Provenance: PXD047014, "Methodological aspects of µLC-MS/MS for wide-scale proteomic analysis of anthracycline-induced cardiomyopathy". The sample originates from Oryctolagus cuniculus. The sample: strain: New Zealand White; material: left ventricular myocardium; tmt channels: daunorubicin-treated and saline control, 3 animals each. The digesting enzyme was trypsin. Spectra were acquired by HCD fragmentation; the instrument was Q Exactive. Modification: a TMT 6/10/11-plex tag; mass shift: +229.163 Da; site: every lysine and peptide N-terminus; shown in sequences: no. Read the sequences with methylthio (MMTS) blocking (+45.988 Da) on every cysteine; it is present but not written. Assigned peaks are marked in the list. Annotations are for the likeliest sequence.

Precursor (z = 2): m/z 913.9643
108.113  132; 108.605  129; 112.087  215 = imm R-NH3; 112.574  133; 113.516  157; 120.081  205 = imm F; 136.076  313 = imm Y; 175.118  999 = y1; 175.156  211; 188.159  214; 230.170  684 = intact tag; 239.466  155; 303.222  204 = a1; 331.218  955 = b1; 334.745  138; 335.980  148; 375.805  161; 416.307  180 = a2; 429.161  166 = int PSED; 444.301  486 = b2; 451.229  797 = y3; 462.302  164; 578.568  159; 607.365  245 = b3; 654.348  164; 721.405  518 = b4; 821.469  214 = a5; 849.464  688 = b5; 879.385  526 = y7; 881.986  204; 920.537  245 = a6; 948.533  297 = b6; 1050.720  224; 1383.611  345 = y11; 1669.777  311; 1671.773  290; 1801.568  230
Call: TLYNQVPSEDFER (confident)
Modifications: only the fixed ones
Chemical formula: C78[13C]4H124N19[15N]O27
Cleavages seen: 8 of 12
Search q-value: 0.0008
Source protein: Coxsackievirus and adenovirus receptor homolog (CXADR, A0SVL1)
Organism: Oryctolagus cuniculus
Neutral mass: 1825.914 Da